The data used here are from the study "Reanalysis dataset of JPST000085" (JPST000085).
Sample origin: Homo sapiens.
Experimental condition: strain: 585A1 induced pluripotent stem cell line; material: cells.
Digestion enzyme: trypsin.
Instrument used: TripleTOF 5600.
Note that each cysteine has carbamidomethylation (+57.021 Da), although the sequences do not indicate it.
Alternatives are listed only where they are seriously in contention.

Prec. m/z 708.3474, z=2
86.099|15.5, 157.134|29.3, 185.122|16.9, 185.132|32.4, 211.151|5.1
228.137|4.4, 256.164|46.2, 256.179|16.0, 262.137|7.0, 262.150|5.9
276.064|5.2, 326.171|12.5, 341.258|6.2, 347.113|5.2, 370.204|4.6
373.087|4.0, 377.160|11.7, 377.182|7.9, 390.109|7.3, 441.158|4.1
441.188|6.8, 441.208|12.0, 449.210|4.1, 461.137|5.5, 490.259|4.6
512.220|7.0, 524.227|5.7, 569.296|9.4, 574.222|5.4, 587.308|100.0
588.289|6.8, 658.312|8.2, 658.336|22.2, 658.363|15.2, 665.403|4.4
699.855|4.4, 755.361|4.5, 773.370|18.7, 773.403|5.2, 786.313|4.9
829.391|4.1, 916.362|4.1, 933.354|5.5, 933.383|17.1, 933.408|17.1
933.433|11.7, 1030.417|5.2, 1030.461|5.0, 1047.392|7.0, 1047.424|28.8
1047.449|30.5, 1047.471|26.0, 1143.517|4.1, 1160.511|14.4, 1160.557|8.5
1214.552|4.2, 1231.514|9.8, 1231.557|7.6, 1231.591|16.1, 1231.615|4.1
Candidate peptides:
1. ALALNCDAPLDDK - 99%
Modified residues: only the fixed ones | Theoretical neutral mass: 1414.6762 Da | Precursor error: +2.8 ppm | Organism: Homo sapiens | Precursor neutral mass: 1414.680 Da | Stretches of unproven order: A1-L2, D12-K13
Peak assignments:
| m/z | ion |
|---|---|
| 86.099 | L/I immonium |
| 157.134 | a2+ |
| 185.132 | b2+ |
| 228.137 | LN internal |
| 256.164 | b3+ |
| 262.137 | y2+ |
| 276.064 | CD internal |
| 326.171 | PLD internal |
| 377.160 | y3+ |
| 390.109 | NCD internal |
| 490.259 | y4+ |
| 524.227 | y9++ |
| 569.296 | y5-H2O+ |
| 587.308 | y5+ |
| 658.336 | y6+ |
| 755.361 | y7-H2O+ |
| 773.370 | y7+ |
| 829.391 | b8+ |
| 916.362 | y8-NH3+ |
| 933.408 | y8+ |
| 1030.417 | y9-NH3+ |
| 1047.449 | y9+ |
| 1143.517 | y10-NH3+ |
| 1160.511 | y10+ |
| 1214.552 | y11-NH3+ |
| 1231.557 | y11+ |